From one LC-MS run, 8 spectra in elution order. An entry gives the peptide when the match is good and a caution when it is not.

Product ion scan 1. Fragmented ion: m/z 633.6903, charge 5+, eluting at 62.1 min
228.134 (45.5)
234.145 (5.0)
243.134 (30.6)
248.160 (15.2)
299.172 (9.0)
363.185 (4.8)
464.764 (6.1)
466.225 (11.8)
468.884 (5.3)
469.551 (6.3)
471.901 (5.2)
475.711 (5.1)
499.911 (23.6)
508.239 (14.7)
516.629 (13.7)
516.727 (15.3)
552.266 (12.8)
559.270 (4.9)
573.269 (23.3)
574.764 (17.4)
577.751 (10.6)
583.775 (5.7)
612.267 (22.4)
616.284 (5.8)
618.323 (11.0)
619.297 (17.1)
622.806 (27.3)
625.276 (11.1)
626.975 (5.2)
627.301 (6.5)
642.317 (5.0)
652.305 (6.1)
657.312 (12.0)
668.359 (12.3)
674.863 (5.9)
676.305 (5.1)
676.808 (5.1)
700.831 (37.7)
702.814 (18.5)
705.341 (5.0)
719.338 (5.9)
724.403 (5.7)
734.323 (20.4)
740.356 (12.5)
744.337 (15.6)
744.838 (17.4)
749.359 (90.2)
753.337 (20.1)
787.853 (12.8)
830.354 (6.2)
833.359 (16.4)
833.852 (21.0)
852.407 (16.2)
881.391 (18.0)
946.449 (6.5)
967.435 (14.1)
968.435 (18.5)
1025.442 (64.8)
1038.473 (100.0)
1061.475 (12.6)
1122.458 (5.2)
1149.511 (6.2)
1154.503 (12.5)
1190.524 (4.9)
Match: VDDKHGDQHLVC[Carbamidomethyl]TC[Carbamidomethyl]PPLEDYDYEKTK isolated at M+2
Assignment confidence: 0.99
Could also be: none found
Theoretical neutral mass: 3161.4070 Da; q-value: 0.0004; Protein: glycine dehydrogenase (aminomethyl-transferring) (NEMVEDRAFT_v1g173380, A7SR35); Protein positions: 541-566
Marked peaks: {"248.160": "y2", "468.884": "b12^3", "499.911": "y12^3", "516.727": "b9^2", "552.266": "int. PPLED", "573.269": "b10^2", "622.806": "b11^2", "652.305": "b6", "668.359": "y5", "700.831": "y11^2", "702.814": "b12^2", "740.356": "y12-H2O^2", "744.337": "b13-H2O^2", "744.838": "b13-H2O^2+i", "749.359": "y12^2", "753.337": "b13^2", "833.359": "b14^2", "946.449": "y7", "1061.475": "y8", "1190.524": "y9"}

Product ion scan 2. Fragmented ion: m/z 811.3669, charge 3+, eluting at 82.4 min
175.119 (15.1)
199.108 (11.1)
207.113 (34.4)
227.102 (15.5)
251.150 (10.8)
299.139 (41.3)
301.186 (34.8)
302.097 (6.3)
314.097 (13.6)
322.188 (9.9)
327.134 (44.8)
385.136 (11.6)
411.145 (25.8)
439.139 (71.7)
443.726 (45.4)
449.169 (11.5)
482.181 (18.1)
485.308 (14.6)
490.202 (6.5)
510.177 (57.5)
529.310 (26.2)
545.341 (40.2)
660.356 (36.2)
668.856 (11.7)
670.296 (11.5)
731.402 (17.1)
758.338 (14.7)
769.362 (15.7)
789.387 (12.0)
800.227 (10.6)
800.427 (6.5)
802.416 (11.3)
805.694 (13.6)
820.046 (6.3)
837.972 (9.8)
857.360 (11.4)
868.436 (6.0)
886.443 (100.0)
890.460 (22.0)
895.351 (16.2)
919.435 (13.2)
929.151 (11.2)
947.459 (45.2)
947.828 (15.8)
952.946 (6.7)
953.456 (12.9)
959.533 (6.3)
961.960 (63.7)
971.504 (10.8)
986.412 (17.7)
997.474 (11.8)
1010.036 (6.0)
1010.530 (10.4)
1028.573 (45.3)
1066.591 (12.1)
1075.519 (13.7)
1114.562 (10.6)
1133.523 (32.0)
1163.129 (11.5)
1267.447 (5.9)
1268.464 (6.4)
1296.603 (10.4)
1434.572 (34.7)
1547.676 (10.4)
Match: C[Pyro-carbamidomethyl]GTHAPGWMDGNHPTVADGIVTR
Assignment confidence: 0.35
Could also be: none found
Marked peaks: {"175.119": "y1", "411.145": "a4", "439.139": "b4", "482.181": "b9-H2O^2", "510.177": "b5", "545.341": "y5", "660.356": "y6", "668.856": "y13^2", "731.402": "y7", "805.694": "precursor-NH3^3", "952.946": "y18-H2O^2", "953.456": "y18-NH3^2", "961.960": "y18^2", "997.474": "y19^2", "1028.573": "y10", "1267.447": "b12"}

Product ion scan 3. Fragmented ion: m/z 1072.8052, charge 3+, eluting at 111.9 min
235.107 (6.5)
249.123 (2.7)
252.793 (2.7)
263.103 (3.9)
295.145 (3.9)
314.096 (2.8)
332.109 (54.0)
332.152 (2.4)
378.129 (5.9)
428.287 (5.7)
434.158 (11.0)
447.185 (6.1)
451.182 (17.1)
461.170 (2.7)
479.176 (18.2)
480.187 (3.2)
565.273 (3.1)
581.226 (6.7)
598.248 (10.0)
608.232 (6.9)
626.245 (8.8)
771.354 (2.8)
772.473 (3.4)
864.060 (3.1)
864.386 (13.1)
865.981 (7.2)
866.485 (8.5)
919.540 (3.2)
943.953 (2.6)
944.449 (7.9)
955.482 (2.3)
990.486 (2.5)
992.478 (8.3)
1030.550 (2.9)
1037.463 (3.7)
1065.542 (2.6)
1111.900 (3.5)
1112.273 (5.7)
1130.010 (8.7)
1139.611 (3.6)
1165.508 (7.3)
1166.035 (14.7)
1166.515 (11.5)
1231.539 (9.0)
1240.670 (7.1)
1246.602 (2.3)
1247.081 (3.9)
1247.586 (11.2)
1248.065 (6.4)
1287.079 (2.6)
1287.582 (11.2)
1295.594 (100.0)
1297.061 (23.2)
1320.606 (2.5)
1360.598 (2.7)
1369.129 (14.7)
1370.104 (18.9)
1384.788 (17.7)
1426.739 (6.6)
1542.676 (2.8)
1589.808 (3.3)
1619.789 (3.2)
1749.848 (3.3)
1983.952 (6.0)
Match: TDDFFPYADC[Carbamidomethyl]PHC[Carbamidomethyl]YWTGYFTSRPALK isolated at M+1
Assignment confidence: 0.99
Could also be: none found
Theoretical neutral mass: 3214.3953 Da; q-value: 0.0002; Protein: Alpha-mannosidase (NEMVEDRAFT_v1g244860, A7SFA1); Protein positions: 348-373
Marked peaks: {"235.107": "int. YA", "249.123": "int. FT", "263.103": "int. DF", "295.145": "int. FF", "314.096": "b3-H2O", "332.109": "b3", "378.129": "int. DDF", "428.287": "y4", "447.185": "int. PYAD", "451.182": "a4", "461.170": "b4-H2O", "479.176": "b4", "598.248": "a5", "608.232": "b5-H2O", "626.245": "b5", "772.473": "y7", "919.540": "y8", "943.953": "y15^2", "944.449": "y15^2+i", "992.478": "y16^2", "1130.010": "y18^2", "1139.611": "y10", "1240.670": "y11", "1287.079": "y21-NH3^2", "1287.582": "y21-NH3^2+i", "1295.594": "y21^2", "1360.598": "y22-NH3^2", "1369.129": "y22^2", "1426.739": "y12", "1589.808": "y13", "1749.848": "y14", "1983.952": "y16"}

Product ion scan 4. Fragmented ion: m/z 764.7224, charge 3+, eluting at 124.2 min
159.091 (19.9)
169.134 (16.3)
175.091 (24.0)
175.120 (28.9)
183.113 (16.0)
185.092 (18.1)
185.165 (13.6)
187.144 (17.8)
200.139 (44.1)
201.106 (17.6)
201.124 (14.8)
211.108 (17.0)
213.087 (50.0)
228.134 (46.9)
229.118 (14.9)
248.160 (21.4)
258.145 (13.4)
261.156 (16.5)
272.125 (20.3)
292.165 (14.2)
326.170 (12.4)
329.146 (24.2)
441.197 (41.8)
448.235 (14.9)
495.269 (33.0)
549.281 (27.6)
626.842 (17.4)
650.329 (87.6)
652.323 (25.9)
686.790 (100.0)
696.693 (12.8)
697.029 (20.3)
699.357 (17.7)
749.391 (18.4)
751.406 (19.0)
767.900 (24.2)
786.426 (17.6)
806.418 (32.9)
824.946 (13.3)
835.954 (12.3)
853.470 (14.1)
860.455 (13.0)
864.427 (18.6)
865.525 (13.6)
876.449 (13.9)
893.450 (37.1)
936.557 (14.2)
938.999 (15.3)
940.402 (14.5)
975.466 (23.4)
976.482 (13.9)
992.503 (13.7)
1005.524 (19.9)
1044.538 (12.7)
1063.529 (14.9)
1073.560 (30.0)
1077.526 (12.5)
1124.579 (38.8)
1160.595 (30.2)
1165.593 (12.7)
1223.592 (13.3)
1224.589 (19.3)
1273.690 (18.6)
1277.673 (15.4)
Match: [Carbamyl]-LDGSSAFAGAVISPHYDSLLTK
Assignment confidence: 0.35
Could also be: none found
Marked peaks: {"248.160": "y2", "272.125": "b2", "329.146": "b3", "786.426": "y15^2", "938.999": "y18^2", "1073.560": "y9", "1160.595": "y10", "1273.690": "y11"}

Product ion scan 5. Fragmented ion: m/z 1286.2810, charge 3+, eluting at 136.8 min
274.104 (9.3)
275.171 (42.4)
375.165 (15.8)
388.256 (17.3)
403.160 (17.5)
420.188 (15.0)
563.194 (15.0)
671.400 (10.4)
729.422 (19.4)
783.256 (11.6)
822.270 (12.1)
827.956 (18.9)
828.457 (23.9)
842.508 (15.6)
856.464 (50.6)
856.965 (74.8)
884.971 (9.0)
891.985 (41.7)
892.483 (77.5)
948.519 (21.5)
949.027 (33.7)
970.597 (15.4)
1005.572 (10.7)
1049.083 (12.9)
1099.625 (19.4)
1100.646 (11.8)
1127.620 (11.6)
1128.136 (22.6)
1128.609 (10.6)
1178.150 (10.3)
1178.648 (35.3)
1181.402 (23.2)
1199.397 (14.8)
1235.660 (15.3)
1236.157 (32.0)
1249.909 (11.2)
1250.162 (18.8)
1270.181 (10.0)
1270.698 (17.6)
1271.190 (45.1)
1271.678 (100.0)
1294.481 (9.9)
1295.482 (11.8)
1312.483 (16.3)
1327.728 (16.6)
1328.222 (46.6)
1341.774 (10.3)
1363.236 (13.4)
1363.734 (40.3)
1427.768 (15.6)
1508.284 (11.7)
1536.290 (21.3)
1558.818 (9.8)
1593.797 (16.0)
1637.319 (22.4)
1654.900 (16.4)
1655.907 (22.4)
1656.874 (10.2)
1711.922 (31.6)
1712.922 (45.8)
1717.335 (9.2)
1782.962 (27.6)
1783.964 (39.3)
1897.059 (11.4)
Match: DYFVQ[Deamidated]STDYGHDLNTAMILLTKHEAVEREMTAR isolated at M+1
Assignment confidence: 0.25
Could also be: DYFVQSTDYGHDLNTAMILLTKHEAVEREMTAR isolated at M+2 (prob. 0.20); DYFVQSTDYGHDLN[Deamidated]TAMILLTKHEAVEREMTAR isolated at M+1 (prob. 0.10)
The 1 Da shift has two readings: isotope or deamidation.
Marked peaks, assuming the first: {"892.483": "y15^2", "949.027": "y16^2", "1271.678": "y22^2", "1783.964": "y15", "1897.059": "y16"}

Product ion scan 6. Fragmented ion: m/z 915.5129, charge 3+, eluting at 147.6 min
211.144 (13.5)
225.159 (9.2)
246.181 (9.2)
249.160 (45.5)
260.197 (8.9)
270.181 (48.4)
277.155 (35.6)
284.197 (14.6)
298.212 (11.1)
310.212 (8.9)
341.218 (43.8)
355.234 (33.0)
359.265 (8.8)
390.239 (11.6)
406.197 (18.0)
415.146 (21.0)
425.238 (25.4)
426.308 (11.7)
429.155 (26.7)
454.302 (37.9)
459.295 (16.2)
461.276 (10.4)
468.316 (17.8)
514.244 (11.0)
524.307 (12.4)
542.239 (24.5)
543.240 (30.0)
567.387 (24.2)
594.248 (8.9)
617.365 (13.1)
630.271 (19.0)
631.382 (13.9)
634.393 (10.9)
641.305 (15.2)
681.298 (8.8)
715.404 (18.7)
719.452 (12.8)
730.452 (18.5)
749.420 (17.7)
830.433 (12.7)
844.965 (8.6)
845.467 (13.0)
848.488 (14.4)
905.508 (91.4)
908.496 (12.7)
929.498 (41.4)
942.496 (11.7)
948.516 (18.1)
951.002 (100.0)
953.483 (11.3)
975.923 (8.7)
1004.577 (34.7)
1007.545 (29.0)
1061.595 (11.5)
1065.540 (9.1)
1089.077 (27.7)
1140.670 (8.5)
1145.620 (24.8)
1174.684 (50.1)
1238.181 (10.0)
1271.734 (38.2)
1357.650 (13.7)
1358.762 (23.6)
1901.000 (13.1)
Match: AVVALLYIPDSDKSPLLNDFLAQIK isolated at M+1
Assignment confidence: 0.99
Could also be: none found
Theoretical neutral mass: 2742.5208 Da; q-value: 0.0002; Protein: TATA-binding protein interacting (TIP20) domain-containing protein (NEMVEDRAFT_v1g128612, A7SR98); Protein positions: 38-62
Marked peaks: {"211.144": "int. IP", "249.160": "int. LY-CO", "260.197": "y2", "270.181": "b3", "277.155": "int. LY", "284.197": "int. VAL", "298.212": "int. ALL", "341.218": "b4", "390.239": "int. LLY", "415.146": "int. PDSD", "426.308": "a5", "454.302": "b5", "459.295": "y4", "461.276": "int. ALLY", "543.240": "int. PDSDK", "567.387": "b6", "630.271": "int. PDSDKS", "719.452": "y6", "730.452": "b7", "844.965": "y15^2", "845.467": "y15^2+i", "942.496": "y17-NH3^2", "948.516": "y8", "951.002": "y17^2", "1007.545": "y18^2", "1061.595": "y9", "1089.077": "y19^2", "1145.620": "y20^2", "1174.684": "y10", "1271.734": "y11", "1358.762": "y12", "1901.000": "y17"}

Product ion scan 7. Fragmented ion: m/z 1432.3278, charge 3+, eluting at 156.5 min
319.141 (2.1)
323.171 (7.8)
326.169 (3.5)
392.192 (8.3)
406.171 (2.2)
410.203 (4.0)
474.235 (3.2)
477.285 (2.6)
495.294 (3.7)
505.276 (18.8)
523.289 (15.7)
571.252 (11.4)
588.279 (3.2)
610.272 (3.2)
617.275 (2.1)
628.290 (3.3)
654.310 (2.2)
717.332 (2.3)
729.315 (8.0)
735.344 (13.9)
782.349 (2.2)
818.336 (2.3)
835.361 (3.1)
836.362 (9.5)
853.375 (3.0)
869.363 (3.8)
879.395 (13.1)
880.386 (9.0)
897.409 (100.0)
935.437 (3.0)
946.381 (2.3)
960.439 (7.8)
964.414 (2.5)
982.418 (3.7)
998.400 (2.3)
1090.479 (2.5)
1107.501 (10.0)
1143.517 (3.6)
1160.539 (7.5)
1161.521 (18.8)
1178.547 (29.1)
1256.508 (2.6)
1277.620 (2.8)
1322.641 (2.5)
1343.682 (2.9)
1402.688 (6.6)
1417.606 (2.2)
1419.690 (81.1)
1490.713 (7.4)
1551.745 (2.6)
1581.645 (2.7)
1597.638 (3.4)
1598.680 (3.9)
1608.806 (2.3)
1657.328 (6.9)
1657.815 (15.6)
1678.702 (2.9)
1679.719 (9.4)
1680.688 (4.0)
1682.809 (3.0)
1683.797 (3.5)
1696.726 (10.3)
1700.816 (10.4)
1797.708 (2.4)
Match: YFSDENIEEENNLVPEVSNTGFQFAPPQSIPATGFNFGS isolated at M+2
Assignment confidence: 0.85
Could also be: none found
Theoretical neutral mass: 4291.9498 Da; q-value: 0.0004; Protein: Importin subunit alpha (NEMVEDRAFT_v1g195115, A7T055); Protein positions: 486-524
Marked peaks: {"319.141": "int. GFN", "323.171": "int. PPQ", "326.169": "int. VPE", "406.171": "y4-H2O", "410.203": "int. PPQS", "474.235": "int. PATGF", "571.252": "y5", "588.279": "int. PATGFN", "610.272": "y6-H2O", "628.290": "int. PEVSNT", "729.315": "y7", "782.349": "y8-H2O", "869.363": "b7", "879.395": "y9-H2O", "880.386": "y9-NH3", "897.409": "y9", "998.400": "b8", "1256.508": "b10", "1322.641": "y13", "1402.688": "y14-NH3", "1419.690": "y14", "1490.713": "y15", "1597.638": "b13", "1678.702": "b14-H2O", "1679.719": "b14-NH3", "1696.726": "b14"}

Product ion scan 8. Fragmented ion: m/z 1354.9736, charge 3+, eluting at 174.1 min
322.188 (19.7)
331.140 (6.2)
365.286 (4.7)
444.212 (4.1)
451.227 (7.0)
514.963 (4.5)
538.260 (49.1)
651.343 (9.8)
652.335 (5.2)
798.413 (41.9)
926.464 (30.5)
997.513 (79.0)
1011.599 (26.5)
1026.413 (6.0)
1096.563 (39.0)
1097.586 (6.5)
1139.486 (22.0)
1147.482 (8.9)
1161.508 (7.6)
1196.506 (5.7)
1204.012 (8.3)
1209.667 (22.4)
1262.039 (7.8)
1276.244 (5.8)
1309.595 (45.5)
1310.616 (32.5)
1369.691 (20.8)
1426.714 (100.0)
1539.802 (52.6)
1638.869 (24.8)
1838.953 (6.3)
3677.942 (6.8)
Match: ADLWENC[Carbamidomethyl]HIGLPDGDTEANDSLVLGC[Carbamidomethyl]LVAQFISEFR isolated at M+1
Assignment confidence: 0.95
Could also be: none found
Theoretical neutral mass: 4060.8935 Da; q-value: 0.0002; Protein: Glycogen [starch] synthase (NEMVEDRAFT_v1g164483, A7RZD4); Protein positions: 121-156
Marked peaks: {"322.188": "y2", "331.140": "int. LGC[Carbamidomethyl]", "451.227": "y3", "538.260": "y4", "651.343": "y5", "798.413": "y6", "926.464": "y7", "997.513": "y8", "1026.413": "b8", "1096.563": "y9", "1139.486": "b9", "1147.482": "b21-NH3^2", "1196.506": "b10", "1204.012": "b22-NH3^2", "1209.667": "y10", "1262.039": "b23^2", "1309.595": "b11", "1369.691": "y11", "1426.714": "y12", "1539.802": "y13", "1638.869": "y14", "1838.953": "y16"}

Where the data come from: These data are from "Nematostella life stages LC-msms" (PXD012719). Species of origin: Nematostella vectensis. Proteins were subjected to digestion with trypsin. Recorded with HCD fragmentation (instrument: Q Exactive).